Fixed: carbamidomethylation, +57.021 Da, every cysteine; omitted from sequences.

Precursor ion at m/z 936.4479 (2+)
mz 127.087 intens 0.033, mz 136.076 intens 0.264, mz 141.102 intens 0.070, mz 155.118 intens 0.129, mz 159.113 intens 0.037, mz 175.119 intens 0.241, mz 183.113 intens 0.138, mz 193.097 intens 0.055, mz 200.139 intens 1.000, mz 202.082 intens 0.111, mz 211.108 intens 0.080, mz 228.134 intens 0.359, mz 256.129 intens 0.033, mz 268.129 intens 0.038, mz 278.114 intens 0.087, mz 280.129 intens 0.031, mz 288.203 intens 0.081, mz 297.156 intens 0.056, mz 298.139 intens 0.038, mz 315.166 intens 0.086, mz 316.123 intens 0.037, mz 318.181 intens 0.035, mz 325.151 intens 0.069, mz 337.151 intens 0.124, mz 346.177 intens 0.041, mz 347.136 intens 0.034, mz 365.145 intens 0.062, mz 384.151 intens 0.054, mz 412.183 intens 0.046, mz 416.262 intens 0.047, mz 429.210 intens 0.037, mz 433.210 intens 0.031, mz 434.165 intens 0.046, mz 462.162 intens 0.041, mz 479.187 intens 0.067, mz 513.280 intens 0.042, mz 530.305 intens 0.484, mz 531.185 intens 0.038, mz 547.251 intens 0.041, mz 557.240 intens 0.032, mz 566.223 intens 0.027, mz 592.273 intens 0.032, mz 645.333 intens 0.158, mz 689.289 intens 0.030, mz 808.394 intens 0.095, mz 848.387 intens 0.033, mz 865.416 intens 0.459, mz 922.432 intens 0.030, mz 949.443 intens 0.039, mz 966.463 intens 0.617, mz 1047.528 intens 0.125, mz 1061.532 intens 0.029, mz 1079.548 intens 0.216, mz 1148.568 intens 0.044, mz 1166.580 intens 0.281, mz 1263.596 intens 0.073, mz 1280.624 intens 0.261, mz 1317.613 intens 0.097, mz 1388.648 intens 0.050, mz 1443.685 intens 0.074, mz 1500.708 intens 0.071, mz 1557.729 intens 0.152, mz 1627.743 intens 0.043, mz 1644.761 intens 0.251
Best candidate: NISGGYNSLTGYDNQIR - high, 99%
PTMs: none
Chemical formula: C79H122N24O29
Matched intensity: 80%
Residues whose order the peaks leave open: N1-I2
Fragment annotation:
m/z 175.119: y1
m/z 288.203: y2
m/z 416.262: y3
m/z 530.305: y4
m/z 645.333: y5
m/z 808.394: y6
m/z 865.416: y7
m/z 966.463: y8
m/z 1079.548: y9
m/z 1166.580: y10
m/z 1280.624: y11
m/z 1443.685: y12
m/z 1500.708: y13
m/z 1557.729: y14
m/z 1644.761: y15
m/z 228.134: b2
m/z 315.166: b3
m/z 429.210: b5
m/z 592.273: b6
m/z 513.280: y4-NH3
m/z 848.387: y7-NH3
m/z 949.443: y8-NH3
m/z 1061.532: y9-H2O
m/z 1148.568: y10-H2O
m/z 1263.596: y11-NH3
m/z 1627.743: y15-NH3
m/z 211.108: b2-NH3
m/z 297.156: b3-H2O
m/z 298.139: b3-NH3
m/z 412.183: b5-NH3
m/z 689.289: b7-NH3
m/z 200.139: a2
m/z 202.082: internal-NS
m/z 278.114: internal-YN
m/z 347.136: internal-YNS-H2O
m/z 365.145: internal-YNS
m/z 136.076: immonium Y

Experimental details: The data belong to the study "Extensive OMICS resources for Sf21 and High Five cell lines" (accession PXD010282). The study's record names Spodoptera frugiperda and Trichoplusia ni. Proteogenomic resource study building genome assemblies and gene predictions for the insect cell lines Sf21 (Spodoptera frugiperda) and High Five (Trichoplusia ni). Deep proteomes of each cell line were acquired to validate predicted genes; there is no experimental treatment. Experimental condition: strain: Sf21; material: cells; extract: tryptic peptides, high pH reversed-phase prefractionated; method: MaxQuant Andromeda peak list, HCD FTMS. Enzymatic digestion was performed using trypsin. The peak lists were processed by MaxQuant, which moves fragments of known charge to their 1+ m/z.